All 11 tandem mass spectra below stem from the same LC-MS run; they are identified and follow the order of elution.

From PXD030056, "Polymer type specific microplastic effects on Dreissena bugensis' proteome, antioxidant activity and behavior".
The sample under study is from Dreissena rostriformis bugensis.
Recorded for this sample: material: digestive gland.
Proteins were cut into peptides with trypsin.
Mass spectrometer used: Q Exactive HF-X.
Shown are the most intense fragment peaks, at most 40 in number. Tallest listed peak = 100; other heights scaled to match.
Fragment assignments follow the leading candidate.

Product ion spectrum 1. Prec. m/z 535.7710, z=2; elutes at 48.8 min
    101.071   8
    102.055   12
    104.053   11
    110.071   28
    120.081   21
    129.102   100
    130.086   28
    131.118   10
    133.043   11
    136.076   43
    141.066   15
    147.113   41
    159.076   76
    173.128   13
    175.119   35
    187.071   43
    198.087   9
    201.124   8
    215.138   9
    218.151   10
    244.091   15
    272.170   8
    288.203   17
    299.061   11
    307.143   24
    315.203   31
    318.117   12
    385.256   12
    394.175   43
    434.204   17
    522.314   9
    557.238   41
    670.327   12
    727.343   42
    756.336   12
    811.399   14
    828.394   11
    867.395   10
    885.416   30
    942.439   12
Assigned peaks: 129.102: y1-H2O | 136.076: immonium Y | 147.113: y1 | 315.203: y3 | 130.086: y1-NH3 | 120.081: immonium F | 811.399: y7 | 102.055: immonium E | 942.439: y8 | 756.336: b6 | 104.053: immonium M | 218.151: y2 | 201.124: y2-NH3
Candidate: KMGEYFPAK, high
Calculated mass: 1069.5267 Da
Precursor mass error: +0.7 ppm
Order not shown by the fragments: G3-F6

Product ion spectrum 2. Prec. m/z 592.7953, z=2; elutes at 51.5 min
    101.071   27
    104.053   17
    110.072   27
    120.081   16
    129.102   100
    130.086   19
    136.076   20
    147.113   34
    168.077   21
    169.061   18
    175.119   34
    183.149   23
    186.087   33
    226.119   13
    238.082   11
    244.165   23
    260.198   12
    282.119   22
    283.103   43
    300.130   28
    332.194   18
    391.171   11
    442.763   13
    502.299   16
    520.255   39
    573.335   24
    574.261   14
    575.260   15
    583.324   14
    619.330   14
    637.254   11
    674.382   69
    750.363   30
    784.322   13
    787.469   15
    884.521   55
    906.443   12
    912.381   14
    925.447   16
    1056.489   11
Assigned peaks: 129.102: y1-H2O | 147.113: y1 | 136.076: immonium Y | 130.086: y1-NH3 | 332.194: y3 | 104.053: immonium M | 925.447: y8 | 1056.489: y9
Candidate: KMMALYDANK, fairly high
Calculated mass: 1183.5730 Da
Precursor mass error: +2.6 ppm
Order not shown by the fragments: M3-D7, A8-N9

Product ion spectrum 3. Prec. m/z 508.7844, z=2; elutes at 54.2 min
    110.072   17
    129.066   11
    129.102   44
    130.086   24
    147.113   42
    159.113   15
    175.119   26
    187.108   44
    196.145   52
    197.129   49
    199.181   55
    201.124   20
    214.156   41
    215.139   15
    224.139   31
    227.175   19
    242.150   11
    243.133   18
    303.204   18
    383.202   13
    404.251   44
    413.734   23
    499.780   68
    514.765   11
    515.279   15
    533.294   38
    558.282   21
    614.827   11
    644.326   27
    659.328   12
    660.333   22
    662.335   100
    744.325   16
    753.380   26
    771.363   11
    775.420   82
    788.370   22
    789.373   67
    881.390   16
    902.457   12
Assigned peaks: 662.335: y6 | 775.420: y7 | 499.780: p-H2O²⁺ | 199.181: internal LI-CO | 129.102: y1-H2O | 404.251: y4 | 147.113: y1 | 214.156: a2 | 533.294: y5 | 224.139: b2-H2O | 644.326: y6-H2O | 753.380: b7-H2O | 130.086: y1-NH3 | 227.175: internal LI | 243.133: internal IE | 303.204: y3 | 515.279: y5-H2O | 215.139: internal IE-CO | 242.150: b2
Candidate: QLIEETGVK, high
Calculated mass: 1015.5550 Da
Precursor mass error: -0.7 ppm
Order not shown by the fragments: Q1-L2, G7-V8

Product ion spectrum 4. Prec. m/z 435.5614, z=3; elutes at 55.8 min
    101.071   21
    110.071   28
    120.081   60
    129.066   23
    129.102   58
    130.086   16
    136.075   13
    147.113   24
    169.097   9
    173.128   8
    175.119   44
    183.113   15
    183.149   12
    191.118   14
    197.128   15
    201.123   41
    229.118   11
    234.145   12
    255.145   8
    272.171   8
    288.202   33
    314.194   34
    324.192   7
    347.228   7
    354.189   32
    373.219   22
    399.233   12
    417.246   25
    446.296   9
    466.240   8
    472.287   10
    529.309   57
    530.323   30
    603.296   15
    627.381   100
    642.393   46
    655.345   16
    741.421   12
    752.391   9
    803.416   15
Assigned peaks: 120.081: immonium F | 175.119: y1 | 110.071: immonium H | 101.071: immonium Q | 803.416: y6 | 603.296: y4 | 191.118: a2 | 136.075: immonium Y | 466.240: y3
Candidate: FAPSVTVHQYR, fairly high
Calculated mass: 1303.6673 Da
Precursor mass error: -3.8 ppm
Order not shown by the fragments: F1-V5, T6-V7, Q9-Y10
Looks chimeric with: EVLGVTPR, 2+, precursor 435.76. Ions: 229.118: b2 | 272.171: y2 | 373.219: y3 | 472.287: y4 | 529.309: y5 | 642.393: y6

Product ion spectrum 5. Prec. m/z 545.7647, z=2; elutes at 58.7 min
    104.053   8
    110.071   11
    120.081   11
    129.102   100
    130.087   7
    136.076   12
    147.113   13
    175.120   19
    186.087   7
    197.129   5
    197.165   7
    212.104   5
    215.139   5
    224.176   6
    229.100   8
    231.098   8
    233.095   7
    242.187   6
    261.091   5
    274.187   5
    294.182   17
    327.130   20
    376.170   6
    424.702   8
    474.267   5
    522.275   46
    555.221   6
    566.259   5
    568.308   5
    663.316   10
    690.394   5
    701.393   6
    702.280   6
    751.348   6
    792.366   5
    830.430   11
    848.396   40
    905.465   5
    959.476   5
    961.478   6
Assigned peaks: 175.120: y1 | 830.430: y7 | 104.053: immonium M | 233.095: a2 | 701.393: y6 | 261.091: b2 | 959.476: y8 | 274.187: y2 | 474.267: y4
Candidate: MEEVQAEVR, high
Calculated mass: 1089.5125 Da
Precursor mass error: +2.2 ppm
Order not shown by the fragments: V4-Q5, A6-E7
Looks chimeric with: KLPNDPMFK, 2+, precursor 545.29. Ions: 147.113: y1 | 242.187: b2 | 294.182: y2 | 522.275: y4 | 568.308: b5 | 751.348: y6 | 848.396: y7 | 961.478: y8

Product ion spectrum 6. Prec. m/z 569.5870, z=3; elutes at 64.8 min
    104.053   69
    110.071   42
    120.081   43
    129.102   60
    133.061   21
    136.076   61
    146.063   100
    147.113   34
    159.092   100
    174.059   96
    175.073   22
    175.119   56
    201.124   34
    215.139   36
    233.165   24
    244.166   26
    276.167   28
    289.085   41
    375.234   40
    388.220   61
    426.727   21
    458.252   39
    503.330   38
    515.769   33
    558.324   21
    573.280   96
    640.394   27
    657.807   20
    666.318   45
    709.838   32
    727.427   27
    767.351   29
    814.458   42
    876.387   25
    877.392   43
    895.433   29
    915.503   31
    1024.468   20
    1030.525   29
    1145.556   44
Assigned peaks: 146.063: a1 | 159.092: immonium W | 573.280: y10²⁺ | 174.059: b1 | 104.053: immonium M | 175.119: y1 | 666.318: y11²⁺ | 1145.556: y10 | 814.458: y7 | 110.071: immonium H | 289.085: b2 | 375.234: y3 | 458.252: y8²⁺ | 503.330: y4 | 201.124: internal VT | 515.769: y9²⁺ | 709.838: y12²⁺ | 915.503: y8 | 767.351: y13²⁺ | 1030.525: y9 | 276.167: y2 | 727.427: y6 | 640.394: y5 | 175.073: internal SS | 657.807: y11-NH3²⁺
Candidate: [+42.0106]-MDSWDDTSSHKVTR, high
Calculated mass: 1705.7366 Da
Precursor mass error: +1.5 ppm
Order not shown by the fragments: none

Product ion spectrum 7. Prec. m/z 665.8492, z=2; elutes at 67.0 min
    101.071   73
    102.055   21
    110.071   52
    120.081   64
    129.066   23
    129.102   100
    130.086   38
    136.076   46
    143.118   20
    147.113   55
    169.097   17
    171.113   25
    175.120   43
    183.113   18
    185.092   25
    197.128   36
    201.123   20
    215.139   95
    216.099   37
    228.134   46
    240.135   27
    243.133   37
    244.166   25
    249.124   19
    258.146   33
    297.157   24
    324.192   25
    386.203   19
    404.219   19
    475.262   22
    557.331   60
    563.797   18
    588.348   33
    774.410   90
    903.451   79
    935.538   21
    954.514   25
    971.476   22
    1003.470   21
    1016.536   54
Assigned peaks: 774.410: y7 | 903.451: y8 | 101.071: immonium Q | 1016.536: y9 | 175.120: y1 | 588.348: y5 | 297.157: b3-H2O | 475.262: y4 | 102.055: immonium E | 404.219: y3 | 563.797: y10-H2O²⁺ | 169.097: b2-H2O
Candidate: VSQLEGELAQTR, high
Calculated mass: 1329.6888 Da
Precursor mass error: -3.8 ppm
Order not shown by the fragments: V1-Q3, G6-E7, Q10-T11

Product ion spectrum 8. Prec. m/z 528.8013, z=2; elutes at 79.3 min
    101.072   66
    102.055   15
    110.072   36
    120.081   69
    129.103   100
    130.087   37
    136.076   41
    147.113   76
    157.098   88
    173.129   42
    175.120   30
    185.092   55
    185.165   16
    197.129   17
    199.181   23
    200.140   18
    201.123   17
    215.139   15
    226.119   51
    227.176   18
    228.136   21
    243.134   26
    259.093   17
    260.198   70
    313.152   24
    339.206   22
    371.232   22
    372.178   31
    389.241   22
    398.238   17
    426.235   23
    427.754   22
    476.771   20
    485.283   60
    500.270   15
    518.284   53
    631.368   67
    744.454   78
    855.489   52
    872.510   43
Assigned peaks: 129.103: y1-H2O | 157.098: a2 | 744.454: y6 | 147.113: y1 | 260.198: y2 | 631.368: y5 | 101.072: immonium Q | 485.283: y8²⁺ | 185.092: b2 | 518.284: y4 | 855.489: y7-NH3 | 226.119: internal PQ | 872.510: y7 | 130.087: y1-NH3 | 372.178: internal IEE | 243.134: internal IE | 313.152: b3 | 199.181: internal LI-CO | 426.235: b4 | 427.754: y7-H2O²⁺ | 339.206: internal PQL | 389.241: y3 | 371.232: y3-H2O | 476.771: y8-NH3²⁺ | 227.176: internal LI | 398.238: a4 | 259.093: internal EE | 215.139: internal IE-CO | 500.270: y4-H2O | 102.055: immonium E
Candidate: SPQLIEELK, high
Calculated mass: 1055.5863 Da
Precursor mass error: +1.7 ppm
Order not shown by the fragments: none

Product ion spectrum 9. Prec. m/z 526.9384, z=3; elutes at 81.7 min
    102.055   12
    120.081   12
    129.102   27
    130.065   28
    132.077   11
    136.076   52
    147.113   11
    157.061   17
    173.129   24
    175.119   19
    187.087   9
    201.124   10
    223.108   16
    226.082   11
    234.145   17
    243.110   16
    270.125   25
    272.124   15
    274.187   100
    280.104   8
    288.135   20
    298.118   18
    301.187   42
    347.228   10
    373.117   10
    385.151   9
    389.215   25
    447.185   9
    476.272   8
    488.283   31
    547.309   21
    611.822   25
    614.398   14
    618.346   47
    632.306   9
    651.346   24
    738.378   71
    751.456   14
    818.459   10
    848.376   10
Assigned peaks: 136.076: immonium Y | 618.346: y6 | 129.102: y1-H2O | 547.309: y5 | 234.145: y2 | 272.124: internal AAE | 102.055: immonium E | 147.113: y1 | 848.376: b8 | 818.459: y8 | 347.228: y3 | 447.185: internal PGYE | 632.306: b6 | 476.272: y4
Candidate: AKDPGYESIAAELSK, high
Calculated mass: 1577.7937 Da
Precursor mass error: -0.2 ppm
Order not shown by the fragments: A1-Y6

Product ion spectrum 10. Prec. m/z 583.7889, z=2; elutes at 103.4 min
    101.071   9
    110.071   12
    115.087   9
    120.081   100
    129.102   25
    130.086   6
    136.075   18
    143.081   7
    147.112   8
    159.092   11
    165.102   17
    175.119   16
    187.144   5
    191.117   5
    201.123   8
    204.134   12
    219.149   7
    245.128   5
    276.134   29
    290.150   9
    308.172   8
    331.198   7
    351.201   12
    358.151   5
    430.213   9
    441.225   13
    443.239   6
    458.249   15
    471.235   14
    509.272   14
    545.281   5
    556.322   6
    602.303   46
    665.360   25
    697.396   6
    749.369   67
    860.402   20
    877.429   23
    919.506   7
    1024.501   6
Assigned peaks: 120.081: immonium F | 749.369: y6 | 602.303: y5 | 276.134: internal FQ | 877.429: y7 | 860.402: y7-NH3 | 175.119: y1 | 458.249: y3 | 441.225: y3-NH3 | 159.092: immonium W | 115.087: a2 | 290.150: b3 | 430.213: y7-H2O²⁺ | 101.071: immonium Q | 143.081: b2 | 1024.501: y8 | 545.281: y4
Candidate: AAFQFGSPWR, high
Calculated mass: 1165.5669 Da
Precursor mass error: -3.1 ppm
Order not shown by the fragments: P8-W9

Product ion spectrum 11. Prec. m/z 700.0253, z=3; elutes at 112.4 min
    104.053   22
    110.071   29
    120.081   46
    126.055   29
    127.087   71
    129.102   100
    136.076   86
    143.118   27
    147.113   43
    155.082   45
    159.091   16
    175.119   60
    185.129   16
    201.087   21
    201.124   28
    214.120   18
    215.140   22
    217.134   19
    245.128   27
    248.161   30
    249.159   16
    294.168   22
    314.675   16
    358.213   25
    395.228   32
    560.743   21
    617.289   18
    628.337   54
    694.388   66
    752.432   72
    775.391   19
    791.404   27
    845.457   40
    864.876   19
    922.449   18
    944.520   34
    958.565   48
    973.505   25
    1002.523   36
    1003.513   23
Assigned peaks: 129.102: y1-H2O | 752.432: y6 | 127.087: a2 | 120.081: immonium F | 155.082: b2 | 147.113: y1 | 395.228: y3 | 248.161: y2 | 110.071: immonium H | 358.213: internal IPF | 104.053: immonium M | 560.743: b11²⁺ | 617.289: b12²⁺ | 214.120: a3
Candidate: GPSSEAM[+15.9949]HLGHLIPFIFTK, fairly high
Calculated mass: 2097.0717 Da
Precursor mass error: -8.4 ppm
Order not shown by the fragments: G1-P2, S3-H11, P14-I16